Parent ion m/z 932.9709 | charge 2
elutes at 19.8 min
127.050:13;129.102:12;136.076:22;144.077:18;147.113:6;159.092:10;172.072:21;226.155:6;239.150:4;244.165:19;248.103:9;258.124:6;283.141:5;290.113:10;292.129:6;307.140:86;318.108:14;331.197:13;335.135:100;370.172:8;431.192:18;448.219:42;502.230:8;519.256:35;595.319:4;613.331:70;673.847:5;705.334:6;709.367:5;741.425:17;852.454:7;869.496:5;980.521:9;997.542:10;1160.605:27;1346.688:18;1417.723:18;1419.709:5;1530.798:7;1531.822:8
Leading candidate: [Carbamidomethyl]-NYLAWYQQKPGQSPK [80%]
Peak identities: {"y1": 147.113, "y2": 244.165, "y3": 331.197, "y6": 613.331, "y7": 741.425, "y9": 997.542, "y10": 1160.605, "y11": 1346.688, "y11++": 673.847, "y12": 1417.723, "y12++": 709.367, "y13": 1530.798, "b1": 172.072, "b2": 335.135, "b3": 448.219, "b4": 519.256, "b5": 705.334, "y1-H2O": 129.102, "y2-H2O": 226.155, "y6-H2O": 595.319, "y8-NH3": 852.454, "y9-NH3": 980.521, "b2-NH3": 318.108, "b3-NH3": 431.192, "b4-NH3": 502.230, "a1": 144.077, "a2": 307.140, "internal-AW": 258.124, "internal-PGQ": 283.141, "internal-YQ": 292.129, "internal-PGQS": 370.172, "imm. Y": 136.076, "imm. W": 159.092}

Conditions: Protein digestion was performed with trypsin. Instrument: Q Exactive HF; fragmentation: HCD.